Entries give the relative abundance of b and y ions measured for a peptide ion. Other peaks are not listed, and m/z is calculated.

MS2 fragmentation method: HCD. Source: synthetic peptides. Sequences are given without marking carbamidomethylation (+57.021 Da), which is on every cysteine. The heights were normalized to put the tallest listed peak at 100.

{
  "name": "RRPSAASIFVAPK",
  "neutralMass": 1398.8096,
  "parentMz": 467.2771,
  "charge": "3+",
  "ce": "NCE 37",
  "mz_values": [147.113,157.108,244.166,313.210,315.203,320.188,363.704,414.271,420.246,493.780,543.314,544.311,561.340,578.833,639.369,726.401,761.456,839.485,986.553,1085.621],
  "intensity_values": [20,1,45,1,6,2,22,1,51,100,29,4,1,9,1,3,1,10,9,1],
  "label": ["y1","b2(2+)","y2","b2","y3","b6(2+)","b7(2+)","y4","b8(2+)","b9(2+)","b10(2+)","y11(2+)","y5","b11(2+)","b6","b7","y7","b8","b9","b10"]
}

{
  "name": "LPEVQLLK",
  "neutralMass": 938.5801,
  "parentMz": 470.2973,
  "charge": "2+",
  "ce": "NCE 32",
  "mz_values": [147.113,211.144,260.197,300.708,340.187,373.281,413.755,439.255,501.340,567.314,600.408,680.398,729.451,793.482,826.503],
  "intensity_values": [9,3,4,1,2,4,100,1,4,13,17,5,23,1,22],
  "label": ["y1","b2","y2","y5(2+)","b3","y3","y7(2+)","b4","y4","b5","y5","b6","y6","b7","y7"]
}

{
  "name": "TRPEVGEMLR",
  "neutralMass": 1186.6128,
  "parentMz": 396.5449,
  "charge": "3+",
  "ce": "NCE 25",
  "mz_values": [175.119,210.125,242.629,258.156,274.647,288.203,292.164,303.157,320.674,352.692,355.209,385.196,419.243,450.716,465.739,484.251,543.790,548.286,583.320,605.308,640.341,704.376,769.384,833.419,900.424],
  "intensity_values": [16,2,5,12,1,19,4,2,6,1,3,2,57,1,3,100,1,23,18,76,18,5,7,1,1],
  "label": ["y1","y3(2+)","b4(2+)","b2","y4(2+)","y2","b5(2+)","y5(2+)","b6(2+)","y6(2+)","b3","b7(2+)","y3","b8(2+)","y8(2+)","b4","y9(2+)","y4","b5","y5","b6","y6","b7","y7","b8"]
}

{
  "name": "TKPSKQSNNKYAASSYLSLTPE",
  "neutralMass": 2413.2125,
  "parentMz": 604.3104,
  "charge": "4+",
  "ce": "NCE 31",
  "mz_values": [148.060,230.150,245.113,327.203,346.161,414.235,531.606,542.330,557.304,585.960,623.655,638.836,652.666,659.361,674.354,709.873,724.043,753.389,796.905,871.463,878.437,934.979,978.495,1035.037],
  "intensity_values": [27,9,100,1,4,1,1,1,1,2,1,1,2,1,1,1,2,1,3,1,6,2,5,1],
  "label": ["y1","b2","y2","b3","y3","b4","b15(3+)","b5","b10(2+)","b16(3+)","b17(3+)","b11(2+)","b18(3+)","y6","b12(2+)","b13(2+)","b20(3+)","b14(2+)","b15(2+)","b8","b16(2+)","b17(2+)","b18(2+)","b19(2+)"]
}

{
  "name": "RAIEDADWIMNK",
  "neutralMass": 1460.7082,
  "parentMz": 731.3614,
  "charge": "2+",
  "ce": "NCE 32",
  "mz_values": [147.113,261.156,328.672,341.230,386.185,392.196,479.225,505.280,535.767,585.299,656.336,658.309,691.360,771.363,806.387,877.424,957.442,992.451,1070.526,1121.493,1201.567,1305.614,1315.610],
  "intensity_values": [26,58,1,2,1,46,10,8,4,25,6,1,13,100,1,4,75,1,56,1,31,2,10],
  "label": ["y1","y2","b6(2+)","b3","b7(2+)","y3","b8(2+)","y4","b9(2+)","b5","b6","b11(2+)","y5","b7","y6","y7","b8","y8","b9","y9","b10","y11","b11"]
}

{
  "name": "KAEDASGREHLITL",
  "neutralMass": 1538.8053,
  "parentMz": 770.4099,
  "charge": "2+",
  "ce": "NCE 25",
  "mz_values": [200.139,233.150,329.182,444.209,541.255,597.797,654.339,670.844,704.863,706.362,944.443,1025.574,1081.502,1096.611,1194.586,1211.638,1411.718],
  "intensity_values": [2,4,4,7,9,52,100,6,35,9,3,4,4,7,4,3,3],
  "label": ["b2","y2","b3","b4","b10(2+)","b11(2+)","b12(2+)","y12(2+)","b13(2+)","y13(2+)","b9","y9","b10","y10","b11","y11","y13"]
}

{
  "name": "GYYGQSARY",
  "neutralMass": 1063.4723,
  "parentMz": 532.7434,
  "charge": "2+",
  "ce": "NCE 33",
  "mz_values": [182.081,221.092,248.629,312.659,338.182,341.169,384.155,409.219,422.701,441.177,442.206,496.251,504.233,569.235,624.310,656.267,681.331,844.395,883.406],
  "intensity_values": [3,29,1,3,5,1,4,10,6,2,1,35,1,1,20,1,100,55,1],
  "label": ["y1","b2","y4(2+)","y5(2+)","y2","y6(2+)","b3","y3","y7(2+)","b4","b8(2+)","y4","y8(2+)","b5","y5","b6","y6","y7","b8"]
}

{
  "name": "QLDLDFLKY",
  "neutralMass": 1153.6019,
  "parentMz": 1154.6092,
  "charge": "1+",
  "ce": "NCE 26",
  "mz_values": [242.150,310.176,357.177,423.260,470.261,570.329,585.288,685.356,732.356,798.440,845.440,913.467,973.535,1026.551],
  "intensity_values": [8,27,16,14,12,55,28,27,100,46,98,26,40,4],
  "label": ["b2","y2","b3","y3","b4","y4","b5","y5","b6","y6","b7","y7","b8","y8"]
}

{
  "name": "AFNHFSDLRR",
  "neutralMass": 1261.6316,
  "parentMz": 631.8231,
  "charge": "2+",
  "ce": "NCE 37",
  "mz_values": [175.119,219.113,397.219,444.304,465.749,470.215,522.770,596.305,617.283,646.363,793.432,819.342,930.490,932.426,1088.527],
  "intensity_values": [100,20,4,20,24,13,14,8,10,12,5,16,7,4,5],
  "label": ["y1","b2","y6(2+)","y3","y7(2+)","b4","y8(2+)","y9(2+)","b5","y5","y6","b7","y7","b8","b9"]
}

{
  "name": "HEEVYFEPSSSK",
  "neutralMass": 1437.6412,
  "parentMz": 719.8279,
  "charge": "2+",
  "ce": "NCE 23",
  "mz_values": [147.113,234.145,267.109,396.151,495.220,505.262,634.304,658.283,781.373,805.352,934.394,944.436,1043.504,1172.547,1301.590],
  "intensity_values": [18,14,100,24,49,69,24,19,25,18,43,44,23,53,29],
  "label": ["y1","y2","b2","b3","b4","y5","y6","b5","y7","b6","b7","y8","y9","y10","y11"]
}

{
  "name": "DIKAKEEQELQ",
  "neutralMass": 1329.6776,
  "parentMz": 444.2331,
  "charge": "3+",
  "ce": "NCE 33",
  "mz_values": [147.076,229.118,260.160,343.198,357.213,407.719,428.250,471.748,536.269,556.345,592.812,685.388,814.430,942.489,1071.532],
  "intensity_values": [100,20,5,1,4,4,12,9,17,2,4,3,2,3,4],
  "label": ["y1","b2","y2","b6(2+)","b3","b7(2+)","b4","b8(2+)","b9(2+)","b5","b10(2+)","b6","b7","b8","b9"]
}

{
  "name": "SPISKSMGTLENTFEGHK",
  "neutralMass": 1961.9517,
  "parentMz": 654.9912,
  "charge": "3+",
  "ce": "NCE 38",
  "mz_values": [147.113,185.092,284.172,298.176,341.193,385.208,470.236,513.303,600.335,617.304,718.352,832.395,833.399,889.445,961.437,1074.521,1232.591,1363.631],
  "intensity_values": [77,100,53,40,76,13,36,14,11,64,68,98,49,31,41,15,13,10],
  "label": ["y1","b2","y2","b3","y3","b4","y4","b5","b6","y5","y6","y7","y15(2+)","b9","y8","y9","y11","y12"]
}

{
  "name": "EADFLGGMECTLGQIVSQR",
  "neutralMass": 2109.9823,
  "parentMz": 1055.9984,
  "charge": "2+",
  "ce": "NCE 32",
  "mz_values": [175.119,201.087,303.178,316.114,390.210,463.182,489.278,576.266,602.362,633.288,730.421,787.442,821.350,900.526,950.392,1001.574,1161.604,1290.647,1421.688,1478.709,1535.730,1648.815],
  "intensity_values": [20,5,8,44,81,17,44,8,22,4,11,69,5,22,6,27,43,52,16,30,100,19],
  "label": ["y1","b2","y2","b3","y3","b4","y4","b5","y5","b6","y6","y7","b8","y8","b9","y9","y10","y11","y12","y13","y14","y15"]
}